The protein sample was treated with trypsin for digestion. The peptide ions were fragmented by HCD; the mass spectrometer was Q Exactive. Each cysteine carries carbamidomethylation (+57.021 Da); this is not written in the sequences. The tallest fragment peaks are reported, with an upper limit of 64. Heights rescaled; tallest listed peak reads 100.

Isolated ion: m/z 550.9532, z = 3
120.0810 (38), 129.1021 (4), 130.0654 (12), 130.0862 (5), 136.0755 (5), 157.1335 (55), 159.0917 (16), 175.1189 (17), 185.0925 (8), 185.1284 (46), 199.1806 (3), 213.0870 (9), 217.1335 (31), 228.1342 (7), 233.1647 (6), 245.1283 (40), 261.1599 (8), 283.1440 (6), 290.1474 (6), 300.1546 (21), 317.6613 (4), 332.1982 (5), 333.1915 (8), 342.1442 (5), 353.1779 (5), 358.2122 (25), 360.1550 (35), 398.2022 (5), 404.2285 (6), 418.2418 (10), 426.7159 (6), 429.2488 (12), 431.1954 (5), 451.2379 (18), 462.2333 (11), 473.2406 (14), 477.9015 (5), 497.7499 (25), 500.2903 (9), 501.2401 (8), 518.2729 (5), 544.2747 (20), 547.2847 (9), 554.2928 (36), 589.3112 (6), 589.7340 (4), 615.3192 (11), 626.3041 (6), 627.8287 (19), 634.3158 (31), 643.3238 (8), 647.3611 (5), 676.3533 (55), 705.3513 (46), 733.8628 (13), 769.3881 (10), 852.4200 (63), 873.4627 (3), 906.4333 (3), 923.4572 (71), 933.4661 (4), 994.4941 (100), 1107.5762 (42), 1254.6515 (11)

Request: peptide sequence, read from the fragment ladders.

With m/z 550.9532 and charge 3+, the precursor has a neutral mass of 1649.838 Da.

y series, read from the C-terminus, beginning at water plus a proton (19.018):
y1 175.1189: +156.1011 = R
y2 290.1474: +115.0285 = D
y3 418.2418: +128.0944 = K
y4 547.2847: +129.0429 = E
y5 634.3158: +87.0311 = S
y6 705.3513: +71.0355 = A
y7 852.4200: +147.0687 = F
y8 923.4572: +71.0372 = A
y9 994.4941: +71.0369 = A
y10 1107.5762: +113.0821 = L/I
y11 1254.6515: +147.0753 = F
Gap from the last y ion to MH+: 396.19 = residues not identified by this step

b series, reading in from the N-terminus, initial value a proton (1.007):
b2 185.1284: +184.1211 = a gap that could be A + L/I
b3 300.1546: +115.0262 = D
b5 544.2747: +244.1201 = a gap that could be F + P, or L/I + M

From b 300.1546, y 1254.6515 and the neutral mass: 97.05 = P

These steps get as far as [184.1211]DPFLAAFASEKDR, leaving the gaps open. Leu and Ile weigh the same, so both are written L.

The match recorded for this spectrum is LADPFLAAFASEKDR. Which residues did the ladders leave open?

Gap 184.1211 -> LA (184.121)
Calculated mass 1649.841 Da; observed 1649.838 Da.

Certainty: very high
Peak annotations: [(175.1189, "y1"), (290.1474, "y2"), (418.2418, "y3"), (547.2847, "y4"), (634.3158, "y5"), (317.6613, "y5²⁺"), (705.3513, "y6"), (353.1779, "y6²⁺"), (852.4200, "y7"), (426.7159, "y7²⁺"), (923.4572, "y8"), (462.2333, "y8²⁺"), (994.4941, "y9"), (497.7499, "y9²⁺"), (1107.5762, "y10"), (554.2928, "y10²⁺"), (1254.6515, "y11"), (627.8287, "y11²⁺"), (676.3533, "y12²⁺"), (451.2379, "y12³⁺"), (733.8628, "y13²⁺"), (769.3881, "y14²⁺"), (185.1284, "b2"), (300.1546, "b3"), (544.2747, "b5"), (906.4333, "y8-NH3"), (157.1335, "a2"), (185.0925, "internal DP-CO"), (213.0870, "internal DP"), (217.1335, "internal PF-CO"), (233.1647, "internal FL-CO"), (245.1283, "internal PF"), (261.1599, "internal FL"), (332.1982, "internal FLA"), (358.2122, "internal PFL"), (360.1550, "internal DPF"), (429.2488, "internal PFLA"), (431.1954, "internal ADPF"), (473.2406, "internal DPFL"), (500.2903, "internal PFLAA"), (120.0810, "immonium F")]